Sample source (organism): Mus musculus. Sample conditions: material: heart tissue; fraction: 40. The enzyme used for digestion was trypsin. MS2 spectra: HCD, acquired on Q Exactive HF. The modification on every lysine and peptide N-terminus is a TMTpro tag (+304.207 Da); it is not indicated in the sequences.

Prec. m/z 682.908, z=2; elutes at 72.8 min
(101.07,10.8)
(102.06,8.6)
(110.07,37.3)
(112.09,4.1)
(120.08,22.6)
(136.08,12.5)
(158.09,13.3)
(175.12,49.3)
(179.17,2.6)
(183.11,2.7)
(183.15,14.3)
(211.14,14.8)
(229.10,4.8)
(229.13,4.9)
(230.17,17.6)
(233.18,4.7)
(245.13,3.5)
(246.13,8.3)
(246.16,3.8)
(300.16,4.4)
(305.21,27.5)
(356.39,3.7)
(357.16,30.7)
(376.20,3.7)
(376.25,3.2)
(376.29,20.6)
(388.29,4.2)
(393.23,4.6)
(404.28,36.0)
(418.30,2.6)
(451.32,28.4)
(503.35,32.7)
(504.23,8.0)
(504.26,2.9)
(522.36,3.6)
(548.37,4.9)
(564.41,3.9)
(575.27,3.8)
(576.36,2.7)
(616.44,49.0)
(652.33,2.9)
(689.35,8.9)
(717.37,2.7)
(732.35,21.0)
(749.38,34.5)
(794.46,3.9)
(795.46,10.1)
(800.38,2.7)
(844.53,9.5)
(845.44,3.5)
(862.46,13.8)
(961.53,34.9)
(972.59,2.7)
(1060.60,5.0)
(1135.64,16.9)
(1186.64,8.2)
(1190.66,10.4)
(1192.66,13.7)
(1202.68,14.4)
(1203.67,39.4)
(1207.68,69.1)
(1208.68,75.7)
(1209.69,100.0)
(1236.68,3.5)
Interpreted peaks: y1 +R at 175.12 | y2 +A at 246.16 | y3 +F at 393.23 | y5 +MQ at 652.33 | y6 +P at 749.38 | y7 +L at 862.46 | y8 +V at 961.53 | b1 +V at 404.28 | b2 +V at 503.35 | b3 +L at 616.44 | b5 +PM at 844.53 | b6 +Q at 972.59 | y1-NH3 at 158.09 | y2-NH3 at 229.13 | y3-NH3 at 376.20 | y4-NH3 at 504.26 | y6-NH3 at 732.35 | y7-NH3 at 845.44 | a1 at 376.29 | internal PMQ at 357.16 | internal PMQF at 504.23 | internal PMQFA at 575.27 | Imm-Q at 101.07 | Imm-R-NH3 at 112.09 | Imm-F at 120.08 | intact tag at 305.21
Top candidate: VVLPMQFAR
How sure: very high, 99%
Bond coverage: 8 of 8 | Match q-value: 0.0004 | Measured neutral mass: 1363.801 Da